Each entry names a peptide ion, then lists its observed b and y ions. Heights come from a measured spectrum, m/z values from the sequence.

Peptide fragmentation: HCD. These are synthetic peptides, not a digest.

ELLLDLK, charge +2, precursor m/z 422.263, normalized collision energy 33
147.11:0.55 y_1
243.13:0.12 b_2
260.20:1.00 y_2
301.20:0.02 y_5^2+
356.22:0.01 b_3
375.22:0.43 y_3
488.31:0.71 y_4
601.39:0.33 y_5
714.48:0.02 y_6

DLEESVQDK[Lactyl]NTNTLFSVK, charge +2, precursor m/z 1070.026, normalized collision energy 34
147.11:0.44 y_1
229.12:1.00 b_2
246.18:0.22 y_2
333.21:0.56 y_3
358.16:0.40 b_3
480.28:0.53 y_4
487.20:0.16 b_4
593.37:0.27 y_5
694.41:0.30 y_6
808.46:0.34 y_7
826.93:0.14 y_14^2+
909.50:0.30 y_8
1023.55:0.37 y_9
1223.66:0.30 y_10
1338.69:0.38 y_11
1466.75:0.53 y_12
1565.82:0.24 y_13

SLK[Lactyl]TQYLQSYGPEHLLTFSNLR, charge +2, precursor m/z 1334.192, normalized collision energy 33
175.12:0.86 y_1
201.12:0.17 b_2
288.20:0.18 y_2
401.24:0.76 b_3
489.28:0.60 y_4
502.29:0.33 b_4
636.35:0.36 y_5
737.39:0.76 y_6
793.41:0.31 b_6
850.48:1.00 y_7
963.56:0.49 y_8
1100.62:0.68 y_9
1326.72:0.59 y_11
1383.74:0.95 y_12
1546.80:0.30 y_13
1633.83:0.66 y_14
1761.89:0.38 y_15

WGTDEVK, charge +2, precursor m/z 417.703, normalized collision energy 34
147.11:1.00 y_1
244.11:0.06 b_2
246.18:0.66 y_2
345.16:0.05 b_3
375.22:0.12 y_3
490.25:0.13 y_4
591.30:0.14 y_5
648.32:0.84 y_6

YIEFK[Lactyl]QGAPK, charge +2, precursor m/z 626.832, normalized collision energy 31
147.11:0.58 y_1
244.17:0.56 y_2
277.15:0.59 b_2
315.20:0.12 y_3
372.22:0.19 y_4
377.19:0.09 b_5^2+
406.20:0.19 b_3
424.24:0.02 y_7^2+
441.22:0.05 b_6^2+
488.76:0.02 y_8^2+
500.28:0.33 y_5
545.30:0.06 y_9^2+
553.27:0.03 b_4
700.40:0.19 y_6
847.47:0.39 y_7
881.44:0.17 b_6
976.51:1.00 y_8
1089.59:0.09 y_9

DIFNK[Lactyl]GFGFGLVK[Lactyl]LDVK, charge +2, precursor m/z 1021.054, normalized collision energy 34
147.11:0.44 y_1
229.12:0.67 b_2
246.18:0.53 y_2
361.21:0.42 y_3
376.19:0.19 b_3
474.29:0.41 y_4
490.23:0.19 b_4
674.41:0.89 y_5
690.35:0.34 b_5
747.37:0.06 b_6
773.48:0.34 y_6
886.56:0.18 y_7
894.44:0.64 b_7
943.58:0.66 y_8
951.46:0.08 b_8
1090.65:0.27 y_9
1147.67:0.89 y_10
1294.74:0.40 y_11
1351.76:1.00 y_12
1551.88:0.13 y_13
1665.92:0.10 y_14

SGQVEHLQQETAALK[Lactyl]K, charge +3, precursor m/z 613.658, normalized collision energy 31
145.06:0.92 b_2
147.11:1.00 y_1
230.66:0.01 y_3^2+
273.12:0.59 b_3
319.65:0.09 b_6^2+
347.23:0.69 y_2
352.22:0.04 y_6^2+
372.19:0.13 b_4
376.19:0.02 b_7^2+
440.22:0.21 b_8^2+
460.31:0.23 y_3
501.23:0.01 b_5
504.25:0.08 b_9^2+
531.35:0.59 y_4
602.39:0.60 y_5
619.29:0.03 b_11^2+
638.29:0.17 b_6
669.87:0.10 y_11^2+
703.43:0.71 y_6
734.39:0.18 y_12^2+
751.37:0.08 b_7
783.93:0.27 y_13^2+
832.48:0.25 y_7
847.96:0.01 y_14^2+
876.47:0.10 y_15^2+
879.43:0.46 b_8
960.54:0.19 y_8
1007.49:0.07 b_9
1088.59:0.10 y_9
1136.53:0.01 b_10
1201.68:0.14 y_10
1237.58:0.02 b_11
1338.74:0.03 y_11